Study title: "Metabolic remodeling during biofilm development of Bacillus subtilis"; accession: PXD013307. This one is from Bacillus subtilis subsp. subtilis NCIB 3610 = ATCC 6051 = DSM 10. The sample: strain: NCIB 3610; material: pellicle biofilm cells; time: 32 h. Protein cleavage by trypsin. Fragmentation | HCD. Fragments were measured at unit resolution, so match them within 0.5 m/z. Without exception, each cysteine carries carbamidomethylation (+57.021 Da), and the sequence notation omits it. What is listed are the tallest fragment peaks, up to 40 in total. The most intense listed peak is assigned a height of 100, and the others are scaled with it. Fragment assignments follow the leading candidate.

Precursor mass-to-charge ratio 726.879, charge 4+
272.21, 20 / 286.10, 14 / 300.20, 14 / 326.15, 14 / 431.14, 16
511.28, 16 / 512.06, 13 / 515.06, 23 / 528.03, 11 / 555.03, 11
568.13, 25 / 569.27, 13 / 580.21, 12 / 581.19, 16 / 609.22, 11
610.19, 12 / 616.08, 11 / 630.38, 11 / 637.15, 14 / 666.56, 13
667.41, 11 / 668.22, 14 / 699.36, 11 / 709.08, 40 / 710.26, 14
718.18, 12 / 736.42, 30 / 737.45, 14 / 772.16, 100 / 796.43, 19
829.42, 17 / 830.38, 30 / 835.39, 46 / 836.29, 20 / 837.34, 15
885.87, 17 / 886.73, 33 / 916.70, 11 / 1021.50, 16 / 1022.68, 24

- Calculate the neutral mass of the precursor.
  That works out to 2903.487 Da: (m/z − 1.00728) × 4.

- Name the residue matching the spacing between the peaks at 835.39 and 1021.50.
  The interval measures 186.11 and matches tryptophan (W), residue mass 186.08.

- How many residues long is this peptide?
  Number of residues: 25.

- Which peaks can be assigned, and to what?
  431.14 y3 +QQR; 568.13 y4 +H; 772.16 y13^2; 515.06 y13^3; 829.42 y14^2 +D; 885.87 y15^2 +I; 580.21 b5; 637.15 b6 +G; 736.42 b7 +V; 835.39 b8 +V; 1021.50 b9 +W; 511.28 b9^2; 286.10 y2-NH3; 796.43 y6-H2O; 609.22 y10^2 or a6; 569.27 y4 isotope; 737.45 b7 isotope; 836.29 b8 isotope

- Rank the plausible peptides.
  IHSLEGVVWIIDPIDGTMNFVHQQR
Estimated confidence: very high

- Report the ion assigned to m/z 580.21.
  You are looking at b5 at m/z 580.21, which corresponds to the first 5 residues (IHSLE), charge 1+.

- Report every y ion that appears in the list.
  y3, y4, y13, y14 and y15.

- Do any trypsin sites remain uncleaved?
  It has none.